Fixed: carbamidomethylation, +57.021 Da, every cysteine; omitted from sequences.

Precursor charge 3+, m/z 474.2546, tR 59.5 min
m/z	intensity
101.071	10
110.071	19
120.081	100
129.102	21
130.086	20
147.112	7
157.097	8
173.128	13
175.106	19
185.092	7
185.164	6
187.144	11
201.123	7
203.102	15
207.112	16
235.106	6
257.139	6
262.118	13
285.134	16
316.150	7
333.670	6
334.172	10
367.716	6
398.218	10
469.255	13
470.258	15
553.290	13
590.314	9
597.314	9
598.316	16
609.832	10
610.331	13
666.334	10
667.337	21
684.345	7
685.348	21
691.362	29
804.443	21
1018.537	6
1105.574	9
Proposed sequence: TTLSDVLTDAKEK
Match probability: 0.99
PTMs: none | Formula: C60H105N15O24 | Mass error: -2.6 ppm | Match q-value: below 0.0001 | Measured neutral mass: 1419.742 Da | Order not shown by the fragments: D5-V6, D9-E12
Peak identities: 129.102 is y1-H2O, 130.086 is y1-NH3, 147.112 is y1, 175.106 is a2, 185.092 is b2-H2O, 203.102 is b2, 316.150 is internal LSD, 553.290 is y10++, 590.314 is y5, 609.832 is y11++, 610.331 is y11++ 13C, 691.362 is y6, 804.443 is y7, 1018.537 is y9, 1105.574 is y10

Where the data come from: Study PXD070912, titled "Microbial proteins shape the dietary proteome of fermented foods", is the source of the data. Recorded for this sample: material: tempeh; extract: SDS lysate, S-Trap tryptic peptides. The sample was digested using trypsin. Instrument and fragmentation method: Orbitrap Exploris 480, HCD.